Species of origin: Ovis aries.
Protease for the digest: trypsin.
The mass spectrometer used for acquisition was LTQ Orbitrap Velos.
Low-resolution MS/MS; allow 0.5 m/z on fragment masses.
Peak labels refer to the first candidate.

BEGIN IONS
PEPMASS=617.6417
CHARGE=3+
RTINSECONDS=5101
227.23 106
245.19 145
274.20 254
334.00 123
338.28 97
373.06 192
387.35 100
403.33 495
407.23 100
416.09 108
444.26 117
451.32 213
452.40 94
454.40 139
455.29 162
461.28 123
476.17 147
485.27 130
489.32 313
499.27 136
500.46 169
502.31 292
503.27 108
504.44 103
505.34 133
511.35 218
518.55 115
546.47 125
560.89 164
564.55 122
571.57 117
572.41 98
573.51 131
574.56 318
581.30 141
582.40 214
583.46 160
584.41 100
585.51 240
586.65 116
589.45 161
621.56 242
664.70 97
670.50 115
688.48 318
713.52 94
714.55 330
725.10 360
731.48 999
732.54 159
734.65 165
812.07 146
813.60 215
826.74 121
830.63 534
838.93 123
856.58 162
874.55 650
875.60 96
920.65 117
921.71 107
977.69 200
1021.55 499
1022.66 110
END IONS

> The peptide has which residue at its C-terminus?
Arginine, symbol R.

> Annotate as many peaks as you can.
| m/z | ion |
|---|---|
| 274.20 | y2 |
| 403.33 | y3 |
| 731.48 | y6 |
| 830.63 | y7 |
| 416.09 | y7^2 |
| 977.69 | y8 |
| 489.32 | y8^2 |
| 582.40 | y9^2 |
| 227.23 | b2 |
| 454.40 | b4 |
| 688.48 | b6 |
| 874.55 | b7 |
| 1021.55 | b8 |
| 511.35 | b8^2 |
| 560.89 | b9^2 |
| 725.10 | b12^2 |
| 838.93 | b14^2 |
| 502.31 | y4 or b8-18^2 |
| 732.54 | y6 13C |
| 875.60 | b7 13C |
| 1022.66 | b8 13C |

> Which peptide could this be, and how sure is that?
PEVQFSWFVDNVEVR
Certainty: almost certain

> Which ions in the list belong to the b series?
b2, b4, b6, b7, b8, b9, b12 and b14.

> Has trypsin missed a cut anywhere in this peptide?
It has none.

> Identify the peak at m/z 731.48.
m/z 731.48 is due to y6, that is, the last 6 residues (DNVEVR), charge 1+.

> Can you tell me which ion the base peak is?
It is y6 at m/z 731.48: the last 6 residues (DNVEVR), charge 1+.